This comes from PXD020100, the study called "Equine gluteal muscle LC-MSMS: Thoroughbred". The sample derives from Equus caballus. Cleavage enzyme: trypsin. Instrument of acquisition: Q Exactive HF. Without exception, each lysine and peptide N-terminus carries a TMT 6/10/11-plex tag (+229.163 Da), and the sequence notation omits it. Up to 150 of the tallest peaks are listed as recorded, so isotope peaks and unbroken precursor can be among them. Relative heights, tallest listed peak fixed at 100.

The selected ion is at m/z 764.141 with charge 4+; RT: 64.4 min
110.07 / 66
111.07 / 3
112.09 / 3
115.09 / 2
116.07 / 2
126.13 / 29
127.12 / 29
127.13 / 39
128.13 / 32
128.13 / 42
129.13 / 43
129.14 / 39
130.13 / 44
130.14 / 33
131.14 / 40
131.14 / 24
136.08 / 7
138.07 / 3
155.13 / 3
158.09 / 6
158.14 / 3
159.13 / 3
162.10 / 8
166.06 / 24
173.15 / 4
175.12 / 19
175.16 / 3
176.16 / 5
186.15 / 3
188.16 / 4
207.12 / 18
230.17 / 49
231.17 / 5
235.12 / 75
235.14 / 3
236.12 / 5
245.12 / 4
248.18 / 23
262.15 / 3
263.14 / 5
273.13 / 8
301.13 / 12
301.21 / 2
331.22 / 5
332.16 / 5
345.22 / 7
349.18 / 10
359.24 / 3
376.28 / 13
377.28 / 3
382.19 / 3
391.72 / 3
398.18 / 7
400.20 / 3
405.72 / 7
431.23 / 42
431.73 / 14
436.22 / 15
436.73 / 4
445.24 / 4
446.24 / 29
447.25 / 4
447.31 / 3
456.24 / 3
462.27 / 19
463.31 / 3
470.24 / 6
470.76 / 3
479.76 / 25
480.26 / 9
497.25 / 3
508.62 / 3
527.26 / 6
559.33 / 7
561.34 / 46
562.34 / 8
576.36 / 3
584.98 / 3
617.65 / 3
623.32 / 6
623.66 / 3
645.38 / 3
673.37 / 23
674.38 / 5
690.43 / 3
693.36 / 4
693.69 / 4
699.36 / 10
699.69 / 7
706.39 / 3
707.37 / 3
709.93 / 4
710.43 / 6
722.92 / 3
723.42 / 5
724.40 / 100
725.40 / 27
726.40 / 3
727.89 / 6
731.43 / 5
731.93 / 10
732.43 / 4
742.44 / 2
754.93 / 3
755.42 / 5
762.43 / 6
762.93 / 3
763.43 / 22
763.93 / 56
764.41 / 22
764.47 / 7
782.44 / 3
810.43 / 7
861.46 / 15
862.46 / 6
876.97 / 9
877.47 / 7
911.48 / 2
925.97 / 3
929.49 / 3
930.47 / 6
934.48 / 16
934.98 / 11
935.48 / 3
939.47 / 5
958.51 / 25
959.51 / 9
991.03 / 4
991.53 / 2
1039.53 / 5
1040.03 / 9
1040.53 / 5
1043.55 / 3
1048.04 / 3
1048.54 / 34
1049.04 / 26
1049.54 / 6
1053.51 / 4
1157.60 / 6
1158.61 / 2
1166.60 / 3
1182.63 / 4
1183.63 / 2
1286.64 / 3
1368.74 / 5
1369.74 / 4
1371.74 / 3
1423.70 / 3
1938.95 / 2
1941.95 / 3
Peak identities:
- imm(H), 110.07
- imm(H) M+1, 111.07
- imm(R-NH3), 112.09
- tag reporter, 126.13
- tag reporter, 127.12
- tag reporter, 127.13
- tag reporter, 128.13
- tag reporter, 128.13
- tag reporter, 129.13
- tag reporter, 129.14
- tag reporter, 130.13
- tag reporter, 130.14
- tag reporter, 131.14
- tag reporter, 131.14
- imm(Y), 136.08
- y1-NH3+, 158.09
- y1+, 175.12
- internal PH-CO, 207.12
- cleaved tag, 230.17
- cleaved tag M+1, 231.17
- internal PH, 235.12
- internal YV-CO, 235.14
- internal PH M+1, 236.12
- y2-NH3+, 245.12
- y2+, 262.15
- internal YV, 263.14
- internal HY-CO, 273.13
- internal HY, 301.13
- b1+, 331.22
- y3-NH3+, 332.16
- y3+, 349.18
- internal PHY, 398.18
- internal HYV, 400.20
- b5++, 405.72
- y7++, 431.23
- y7++ M+1, 431.73
- y4-NH3+, 445.24
- b2+, 446.24
- b2+ M+1, 447.25
- y4+, 462.27
- b6++, 470.24
- y8-H2O++, 470.76
- y8++, 479.76
- y8++ M+1, 480.26
- internal PHYV, 497.25
- b9+++, 508.62
- b7++, 527.26
- b3+, 559.33
- y5+, 561.34
- y5+ M+1, 562.34
- b12+++, 584.98
- b13+++, 623.32
- b13+++ M+1, 623.66
- a4+, 645.38
- b4+, 673.37
- b4+ M+1, 674.38
- b15+++, 699.36
- b15+++ M+1, 699.69
- y6-H2O+, 706.39
- y6-NH3+, 707.37
- y6+, 724.40
- y6+ M+1, 725.40
- y6+ M+2, 726.40
- b9++, 762.43
- b9++ M+1, 762.93
- b10-NH3++, 782.44
- b5+, 810.43
- y7+, 861.46
- y7+ M+1, 862.46
- b12++, 876.97
- b12++ M+1, 877.47
- a6+, 911.48
- b13-NH3++, 925.97
- b13++, 934.48
- b13++ M+1, 934.98
- b13++ M+2, 935.48
- b6+, 939.47
- y8+, 958.51
- y8+ M+1, 959.51
- b14++, 991.03
- b14++ M+1, 991.53
- b15-H2O++, 1039.53
- b15-NH3++, 1040.03
- b15-NH3++ M+1, 1040.53
- b15++, 1048.54
- b15++ M+1, 1049.04
- b15++ M+2, 1049.54
- b7+, 1053.51
- b8+, 1166.60
Likeliest peptide: TDLNHENLKGGDDLDPHYVLSSR
Match probability: 99%
Lower-ranked matches: none close
Chemical formula: C126[13C]8H211N35[15N]2O44 | Monoisotopic mass: 3052.5620 Da | Explained intensity: 78% | Bond coverage: 20 of 22 | From protein: Creatine kinase M-type (CKM, F7BR99) | Location: 108-130 | Precursor neutral mass: 3052.535 Da | Stretches of unproven order: G10-D12